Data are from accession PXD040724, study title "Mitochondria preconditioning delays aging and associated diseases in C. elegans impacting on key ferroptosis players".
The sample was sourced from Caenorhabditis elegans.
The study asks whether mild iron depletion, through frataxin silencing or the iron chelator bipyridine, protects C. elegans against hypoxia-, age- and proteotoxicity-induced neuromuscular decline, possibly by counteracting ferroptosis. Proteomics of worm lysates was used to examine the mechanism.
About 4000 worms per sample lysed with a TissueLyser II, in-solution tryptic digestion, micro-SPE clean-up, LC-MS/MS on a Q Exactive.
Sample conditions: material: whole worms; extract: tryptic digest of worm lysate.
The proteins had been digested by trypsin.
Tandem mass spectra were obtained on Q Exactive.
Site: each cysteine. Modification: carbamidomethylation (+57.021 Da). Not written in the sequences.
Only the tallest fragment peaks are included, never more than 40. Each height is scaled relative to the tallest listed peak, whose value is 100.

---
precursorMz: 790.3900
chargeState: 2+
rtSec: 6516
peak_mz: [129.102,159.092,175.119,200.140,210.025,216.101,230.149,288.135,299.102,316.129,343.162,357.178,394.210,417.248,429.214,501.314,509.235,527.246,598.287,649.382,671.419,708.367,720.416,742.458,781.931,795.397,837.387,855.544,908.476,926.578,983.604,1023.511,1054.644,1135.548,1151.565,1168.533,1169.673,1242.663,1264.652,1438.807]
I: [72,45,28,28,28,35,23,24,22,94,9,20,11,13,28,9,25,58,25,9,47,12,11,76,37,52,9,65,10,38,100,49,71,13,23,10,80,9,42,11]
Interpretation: WELQDLSYQAAQK
Reliability: 99%
Modifications: none
Calculated monoisotopic mass: 1578.7678 Da
Error: -1.5 ppm
Bond coverage: 7 of 12
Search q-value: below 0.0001
Species: Caenorhabditis elegans
Residues whose order the peaks leave open: W1-E2, Y8-Q9, A10-K13
Labelled peaks: y1-H2O = 129.102, Imm-W = 159.092, a2 = 288.135, b2 = 316.129, int. LQD = 357.178, y4 = 417.248, b3 = 429.214, y6 = 708.367, y7 = 795.397, y8 = 908.476, y9 = 1023.511, y10 = 1151.565, y11 = 1264.652